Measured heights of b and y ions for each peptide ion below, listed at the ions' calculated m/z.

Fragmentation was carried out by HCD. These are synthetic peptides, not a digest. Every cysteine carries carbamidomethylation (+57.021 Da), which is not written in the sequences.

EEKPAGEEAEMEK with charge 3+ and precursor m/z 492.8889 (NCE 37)
147.113 71 y1
259.092 9 b2
276.155 62 y2
371.174 7 b7++
407.196 100 y3
536.238 60 y4
545.740 7 y10++
607.276 94 y5
612.299 9 b6
736.318 47 y6
741.341 5 b7
865.361 4 y7
922.382 8 y8
993.419 8 y9
1090.472 10 y10

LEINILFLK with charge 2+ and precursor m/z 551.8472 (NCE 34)
147.113 32 y1
243.134 100 b2
260.197 18 y2
407.265 38 y3
470.261 12 b4
520.349 33 y4
633.433 15 y5
747.476 46 y6
860.560 88 y7
989.603 30 y8

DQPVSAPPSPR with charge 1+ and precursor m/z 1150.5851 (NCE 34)
175.119 2 y1
244.093 6 b2
272.172 9 y2
456.257 2 y4
553.309 33 y5
624.346 8 y6
907.500 8 y9
1035.558 100 y10

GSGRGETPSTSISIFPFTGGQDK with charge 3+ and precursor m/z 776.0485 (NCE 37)
147.113 32 y1
262.140 22 y2
371.678 9 b8++
425.209 19 y8++
504.241 28 y5
509.233 13 b11++
605.289 38 y6
645.295 18 b7
752.357 22 y7
829.380 10 b9
849.410 100 y8
930.428 12 b10
996.479 38 y9
1017.460 27 b11
1130.544 9 b12
1196.595 24 y11

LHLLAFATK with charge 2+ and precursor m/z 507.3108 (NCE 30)
147.113 20 y1
248.160 8 y2
251.150 100 b2
319.198 5 y3
364.234 24 b3
450.769 86 y8++
466.266 7 y4
477.318 2 b4
537.303 14 y5
548.355 3 b5
650.387 29 y6
695.424 3 b6
763.471 71 y7
766.461 5 b7
900.530 3 y8

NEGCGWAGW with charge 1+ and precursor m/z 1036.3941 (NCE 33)
205.097 53 y1
244.093 91 b2
262.119 54 y2
301.114 93 b3
333.156 33 y3
518.166 57 b5
704.246 53 b6
775.283 100 b7
832.304 39 b8

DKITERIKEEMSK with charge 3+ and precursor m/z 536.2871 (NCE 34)
147.113 100 y1
234.145 25 y2
244.129 33 b2
357.213 15 b3
365.185 10 y3
492.795 3 b8++
494.228 5 y4
510.779 4 y8++
575.300 8 y9++
621.838 4 b10++
623.271 3 y5
625.824 76 y10++
682.366 89 y11++
687.358 5 b11++
730.874 5 b12++

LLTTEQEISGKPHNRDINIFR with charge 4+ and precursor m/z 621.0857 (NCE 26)
175.119 1 y1
227.175 18 b2
328.223 2 b3
427.899 1 y10+++
518.615 1 y13+++
556.309 2 y14+++
592.818 2 y9++
599.324 2 y15+++
641.344 7 y10++
642.010 4 y16+++
662.398 1 y5
685.024 9 y17+++
686.372 1 b6
705.392 1 y11++
718.707 18 y18+++
733.902 3 y12++
752.389 100 y19+++
777.418 9 y13++
777.425 9 y6
790.084 11 y20+++
815.415 1 b7
833.960 5 y14++
898.482 4 y15++
962.511 3 y16++
1027.032 2 y17++
1077.556 1 y18++

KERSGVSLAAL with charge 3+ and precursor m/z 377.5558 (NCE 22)
132.102 49 y1
203.139 15 y2
329.188 1 b6++
372.704 3 b7++
414.246 1 b3
429.246 26 b8++
464.764 100 b9++
500.283 78 b10++
501.278 5 b4
657.368 3 b6
744.400 2 b7
857.484 3 b8
928.521 7 b9

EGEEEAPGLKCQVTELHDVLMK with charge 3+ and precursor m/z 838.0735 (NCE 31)
147.113 24 y1
187.071 20 b2
278.153 17 y2
316.114 16 b3
391.237 12 y3
445.157 8 b4
490.306 17 y4
543.287 12 y9++
574.199 6 b5
605.333 14 y5
645.236 8 b6
742.392 26 y6
800.913 11 y13++
855.476 15 y7
857.455 6 y14++
934.492 100 y16++
970.011 31 y17++
984.518 13 y8
1011.957 6 b18++
1034.532 9 y18++
1085.566 30 y9
1472.724 10 y12